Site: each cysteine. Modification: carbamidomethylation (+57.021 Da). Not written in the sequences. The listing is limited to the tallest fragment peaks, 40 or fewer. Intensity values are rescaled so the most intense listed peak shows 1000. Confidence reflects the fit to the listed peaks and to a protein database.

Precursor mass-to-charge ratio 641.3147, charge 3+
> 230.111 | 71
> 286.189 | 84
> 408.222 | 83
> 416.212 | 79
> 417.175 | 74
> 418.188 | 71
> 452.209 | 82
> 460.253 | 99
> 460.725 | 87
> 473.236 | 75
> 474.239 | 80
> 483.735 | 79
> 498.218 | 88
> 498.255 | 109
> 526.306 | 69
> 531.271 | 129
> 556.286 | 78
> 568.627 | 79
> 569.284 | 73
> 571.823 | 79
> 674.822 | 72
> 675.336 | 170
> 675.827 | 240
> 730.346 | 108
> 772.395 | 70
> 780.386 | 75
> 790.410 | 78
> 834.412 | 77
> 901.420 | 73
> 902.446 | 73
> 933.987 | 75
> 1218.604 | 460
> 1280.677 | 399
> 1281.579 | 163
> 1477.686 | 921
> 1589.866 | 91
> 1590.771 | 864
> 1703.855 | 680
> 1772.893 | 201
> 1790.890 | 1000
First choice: MSLLEEAMVELTDRER
Match confidence: very likely, 90%
PTMs: none
Calculated mass: 1920.9285 Da
Precursor error: -3.2 ppm
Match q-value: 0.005
Protein match: RNA polymerase sigma factor RpoH (rpoH, B8H3C3)
Location: 224-239
Taxon: Caulobacter vibrioides
Neutral mass: 1920.922 Da
Order not shown by the fragments: E6-R16
Identified fragments: 568.627 y14+++, 674.822 y11++, 730.346 y12-H2O++, 772.395 y6-NH3, 1477.686 y12, 1590.771 y13, 1703.855 y14, 1790.890 y15

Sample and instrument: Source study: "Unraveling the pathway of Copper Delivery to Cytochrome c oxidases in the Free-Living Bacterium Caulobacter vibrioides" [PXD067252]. Origin (species): Caulobacter vibrioides NA1000. Recorded for this sample: strain: NA1000; material: whole cells. The enzyme used for digestion was trypsin. Instrument = timsTOF Pro.